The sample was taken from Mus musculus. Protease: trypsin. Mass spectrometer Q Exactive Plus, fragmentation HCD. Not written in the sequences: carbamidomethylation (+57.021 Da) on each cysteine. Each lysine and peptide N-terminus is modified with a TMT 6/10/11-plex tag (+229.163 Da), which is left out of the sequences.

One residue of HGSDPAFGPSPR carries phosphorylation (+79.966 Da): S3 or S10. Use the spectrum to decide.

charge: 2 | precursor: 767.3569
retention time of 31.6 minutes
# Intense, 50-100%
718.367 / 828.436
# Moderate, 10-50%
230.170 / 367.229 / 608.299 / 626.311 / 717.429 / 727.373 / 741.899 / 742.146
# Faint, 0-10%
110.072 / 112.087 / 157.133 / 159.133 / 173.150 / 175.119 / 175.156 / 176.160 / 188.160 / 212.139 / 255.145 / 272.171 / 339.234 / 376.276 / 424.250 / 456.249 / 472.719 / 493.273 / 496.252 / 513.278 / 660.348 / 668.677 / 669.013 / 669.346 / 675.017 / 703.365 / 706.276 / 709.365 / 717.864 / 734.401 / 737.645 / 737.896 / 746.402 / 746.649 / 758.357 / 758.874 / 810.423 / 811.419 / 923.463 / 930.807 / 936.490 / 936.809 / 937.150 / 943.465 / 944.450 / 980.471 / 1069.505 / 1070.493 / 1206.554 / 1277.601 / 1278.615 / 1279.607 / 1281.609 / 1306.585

site: S3 | peptide: HGS(ph)DPAFGPSPR. Placement on S3 fits b4 at 706.276, y8 at 828.436 and y9 at 943.465; placement on S10 does not.

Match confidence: high, 99%
Fragment ions: y1 (175.12) | y2 (272.17) | y5 (513.28) | y6 (660.35) | y8 (828.44) | y9 (943.47) | b1 (367.23) | b2 (424.25) | b4 (706.28) | y2-NH3 (255.15) | y5-NH3 (496.25) | y8-H2O (810.42) | y11-H3PO4 (1069.51) | b3-H3PO4 (493.27) | b4-H3PO4 (608.30) | b7-H3PO4 (923.46) | b8-H3PO4 (980.47) | a1 (339.23) | prec-H3PO4++ (718.37) | prec-H2O++ (758.36) | Imm-H (110.07) | Imm-R-NH3 (112.09) | cleaved tag (230.17)